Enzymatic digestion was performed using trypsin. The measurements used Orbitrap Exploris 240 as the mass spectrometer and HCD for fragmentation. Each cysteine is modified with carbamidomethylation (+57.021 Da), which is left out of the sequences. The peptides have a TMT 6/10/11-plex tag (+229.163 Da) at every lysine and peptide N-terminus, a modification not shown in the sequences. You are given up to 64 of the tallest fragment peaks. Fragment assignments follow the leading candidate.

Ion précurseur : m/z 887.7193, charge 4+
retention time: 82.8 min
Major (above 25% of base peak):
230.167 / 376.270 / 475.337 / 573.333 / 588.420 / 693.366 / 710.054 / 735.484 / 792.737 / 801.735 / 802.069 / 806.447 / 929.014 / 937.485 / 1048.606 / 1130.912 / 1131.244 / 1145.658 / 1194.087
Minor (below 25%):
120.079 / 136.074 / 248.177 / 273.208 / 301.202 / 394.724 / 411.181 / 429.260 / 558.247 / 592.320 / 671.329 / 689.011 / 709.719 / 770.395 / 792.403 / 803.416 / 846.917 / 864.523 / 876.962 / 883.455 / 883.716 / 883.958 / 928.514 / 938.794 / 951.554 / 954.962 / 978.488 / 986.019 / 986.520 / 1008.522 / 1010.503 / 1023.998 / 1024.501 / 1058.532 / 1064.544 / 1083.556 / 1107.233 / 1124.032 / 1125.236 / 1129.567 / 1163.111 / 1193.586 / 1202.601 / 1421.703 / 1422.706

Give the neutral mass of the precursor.
It comes to 3546.848 Da, via (m/z − 1.00728) × 4.

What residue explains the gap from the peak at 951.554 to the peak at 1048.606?
The residue mass of proline (P) is 97.053, which matches the gap of 97.052.

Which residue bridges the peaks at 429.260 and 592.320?
The interval measures 163.060 and matches tyrosine (Y), residue mass 163.063.

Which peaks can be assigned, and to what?
y1 +K: 376.270
y2 +V: 475.337
y3 +I: 588.420
y4 +F: 735.484
y5 +E: 864.523
y6 +S: 951.554
y7 +P: 1048.606
y8 +P: 1145.658
y8^2+: 573.333
y14^2+: 928.514
y15^2+ +D: 986.019
y16^3+ +R: 709.719
b1 +A: 301.202
b2 +Q: 429.260
b3 +Y: 592.320
b4 +T: 693.366
b5 +L: 806.447
b6 +M: 937.485
b7 +A: 1008.522
b11: 1421.703
b13^2+ +RD: 846.917
b19^3+: 801.735
b16-NH3^2+: 1023.998
b19-NH3^2+: 1193.586
a1: 273.208
parent-NH3^4+: 883.455
int(EPPS): 411.181
int(PPSEF): 558.247
int(PPSEFI): 671.329
imm F: 120.079
imm Y: 136.074
intact tag: 230.167
y16^3+ M+1: 710.054
b19^3+ M+1: 802.069
y14^2+ M+1: 929.014
y15^2+ M+1: 986.520
b16-NH3^2+ M+1: 1024.501
b11 M+1: 1422.706

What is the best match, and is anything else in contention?
AQYTLMAQAVDRDTNRPLEPPSEFIVK (99%)

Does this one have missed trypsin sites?
missed=1; after R12.